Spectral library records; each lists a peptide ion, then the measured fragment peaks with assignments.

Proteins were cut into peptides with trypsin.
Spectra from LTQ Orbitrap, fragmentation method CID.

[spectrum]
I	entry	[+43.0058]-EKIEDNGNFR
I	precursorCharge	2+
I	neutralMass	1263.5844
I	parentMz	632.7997
m/z | intensidade | atribuição
----- | ----- | -----
222.123 | 15 | 
240.134 | 38 | 
266.113 | 15 | 
283.140 | 40 | b2-H2O
301.150 | 29 | b2
322.187 | 38 | y2
353.218 | 24 | internal-KIE-H2O
371.229 | 64 | internal-KIE
379.197 | 34 | 
396.224 | 115 | b3-H2O
412.182 | 19 | 
414.234 | 87 | b3
436.230 | 20 | y3
486.255 | 34 | internal-KIED
493.251 | 91 | y4
525.265 | 24 | b4-H2O
526.250 | 19 | b4-NH3
538.260 | 18 | y9-NH3²⁺
543.276 | 40 | b4
546.774 | 358 | y9²⁺
590.268 | 20 | y5-NH3
593.285 | 29 | 
593.775 | 23 | 
597.287 | 23 | 
602.290 | 494 | 
603.283 | 17 | 
607.294 | 1000 | y5
611.295 | 997 | 
614.787 | 34 | 
615.280 | 96 | 
615.768 | 44 | 
623.793 | 42 | parent-H2O²⁺
624.285 | 553 | parent-NH3²⁺
640.292 | 21 | b5-H2O
641.276 | 132 | b5-NH3
658.303 | 466 | b5
722.320 | 189 | y6
833.351 | 16 | y7-H2O
851.361 | 421 | y7
964.444 | 315 | y8
Reliability: 85%